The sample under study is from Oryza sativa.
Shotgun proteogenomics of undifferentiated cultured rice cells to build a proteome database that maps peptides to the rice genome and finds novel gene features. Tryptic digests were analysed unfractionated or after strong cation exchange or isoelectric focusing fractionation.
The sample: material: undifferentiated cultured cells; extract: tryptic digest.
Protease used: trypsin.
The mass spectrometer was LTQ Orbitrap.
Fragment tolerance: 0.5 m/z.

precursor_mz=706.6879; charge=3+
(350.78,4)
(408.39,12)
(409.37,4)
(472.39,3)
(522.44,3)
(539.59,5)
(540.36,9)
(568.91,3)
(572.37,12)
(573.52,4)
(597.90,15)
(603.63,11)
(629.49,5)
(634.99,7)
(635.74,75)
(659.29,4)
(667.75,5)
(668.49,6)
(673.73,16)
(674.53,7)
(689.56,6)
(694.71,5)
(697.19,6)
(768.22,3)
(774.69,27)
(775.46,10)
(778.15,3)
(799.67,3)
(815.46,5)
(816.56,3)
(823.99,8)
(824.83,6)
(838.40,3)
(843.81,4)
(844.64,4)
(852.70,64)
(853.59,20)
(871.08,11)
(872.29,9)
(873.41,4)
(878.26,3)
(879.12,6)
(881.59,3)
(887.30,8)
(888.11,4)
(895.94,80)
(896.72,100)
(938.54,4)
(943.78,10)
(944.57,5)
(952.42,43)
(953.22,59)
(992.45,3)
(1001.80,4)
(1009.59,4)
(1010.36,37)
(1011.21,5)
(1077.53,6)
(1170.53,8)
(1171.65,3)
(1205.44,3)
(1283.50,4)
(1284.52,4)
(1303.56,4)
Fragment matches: 572.37 is y4, 815.46 is y6, 408.39 is y6++, 1077.53 is y8, 603.63 is y9++, 774.69 is y12++, 823.99 is y13++, 852.70 is y14++, 895.94 is y15++, 597.90 is y15+++, 952.42 is y16++, 635.74 is y16+++, 1010.36 is y17++, 673.73 is y17+++, 472.39 is b5, 1303.56 is b12, 943.78 is y16-H2O++, 887.30 is y15-H2O++ or y15-NH3++, 573.52 is y4 M+1, 816.56 is y6 M+1
Best match: VDISGVNVEKFDDKYFSR
Probability: 99%
Modified residues: none; Molecular formula: C95H144N24O31; Calculated mass: 2117.0429 Da; Precursor error: -0.5 ppm; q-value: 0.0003; Neutral mass: 2117.042 Da